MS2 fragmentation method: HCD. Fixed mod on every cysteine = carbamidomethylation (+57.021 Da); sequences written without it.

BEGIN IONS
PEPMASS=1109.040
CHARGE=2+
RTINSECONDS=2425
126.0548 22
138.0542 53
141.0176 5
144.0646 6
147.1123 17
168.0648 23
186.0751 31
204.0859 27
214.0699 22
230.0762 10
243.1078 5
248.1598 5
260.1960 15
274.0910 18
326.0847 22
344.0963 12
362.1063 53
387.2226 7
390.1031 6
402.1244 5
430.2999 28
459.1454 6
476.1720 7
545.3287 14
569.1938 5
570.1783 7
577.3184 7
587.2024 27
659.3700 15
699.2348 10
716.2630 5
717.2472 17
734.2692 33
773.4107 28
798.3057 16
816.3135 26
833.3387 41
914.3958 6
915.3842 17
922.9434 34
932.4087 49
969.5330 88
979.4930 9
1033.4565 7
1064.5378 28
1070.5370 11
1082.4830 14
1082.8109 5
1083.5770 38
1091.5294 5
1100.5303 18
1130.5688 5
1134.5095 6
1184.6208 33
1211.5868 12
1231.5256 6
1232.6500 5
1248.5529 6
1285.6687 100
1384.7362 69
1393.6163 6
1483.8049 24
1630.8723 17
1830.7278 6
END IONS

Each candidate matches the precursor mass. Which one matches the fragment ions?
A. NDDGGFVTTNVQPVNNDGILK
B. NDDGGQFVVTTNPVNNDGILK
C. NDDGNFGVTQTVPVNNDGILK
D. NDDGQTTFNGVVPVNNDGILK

B
A count of matched b and y ions gives 11 for A, 23 for B, 10 for C and 10 for D.

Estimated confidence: very high
Assignments:
- 1285.6687: y12
- 969.5330: y9
- 1384.7362: y13
- 932.4087: b9
- 833.3387: b8
- 1083.5770: y10
- 734.2692: b7
- 1184.6208: y11
- 430.2999: y4
- 773.4107: y7
- 587.2024: b6
- 816.3135: b8-NH3
- 1483.8049: y14
- 1100.5303: precursor-NH3(2+)
- 717.2472: b7-NH3
- 915.3842: b9-NH3
- 147.1123: y1
- 1630.8723: y15
- 659.3700: y6
- 260.1960: y2
- 545.3287: y5
- 230.0762: b2
- 1033.4565: b10
- 570.1783: b6-NH3
- 1231.5256: b12-NH3
- 1248.5529: b12
- 459.1454: b5
- 1134.5095: b11
- 914.3958: b9-H2O
- 243.1078: internal GGQ
- 569.1938: b6-H2O
- 716.2630: b7-H2O
- 402.1244: b4